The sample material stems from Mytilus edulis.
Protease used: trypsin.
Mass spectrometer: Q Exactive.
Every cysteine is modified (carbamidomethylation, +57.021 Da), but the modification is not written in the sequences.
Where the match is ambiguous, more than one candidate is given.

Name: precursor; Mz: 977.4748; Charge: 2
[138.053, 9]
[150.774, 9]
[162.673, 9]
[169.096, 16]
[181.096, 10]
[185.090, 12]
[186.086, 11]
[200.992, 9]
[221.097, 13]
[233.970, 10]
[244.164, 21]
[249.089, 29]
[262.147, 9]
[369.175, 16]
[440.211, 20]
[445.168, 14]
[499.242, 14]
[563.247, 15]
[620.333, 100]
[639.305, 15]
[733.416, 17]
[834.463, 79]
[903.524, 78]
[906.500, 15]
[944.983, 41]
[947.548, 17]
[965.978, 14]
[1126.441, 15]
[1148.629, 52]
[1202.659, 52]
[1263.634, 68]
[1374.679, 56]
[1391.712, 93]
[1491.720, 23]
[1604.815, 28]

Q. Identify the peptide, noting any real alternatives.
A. M(ox)TTNVQDNSLTISGTISR - 0.99

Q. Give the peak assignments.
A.
ion	m/z
y2 +SR	262.147
y6	620.333
y7 +I	733.416
y8 +T	834.463
y9 +L	947.548
y11 +NS	1148.629
y13 +QD	1391.712
y15 +NV	1604.815
b2 +M(ox)T	249.089
b5 +TNV	563.247
y13-NH3	1374.679
b2-CH4SO	185.090
a2	221.097
int QDNS	445.168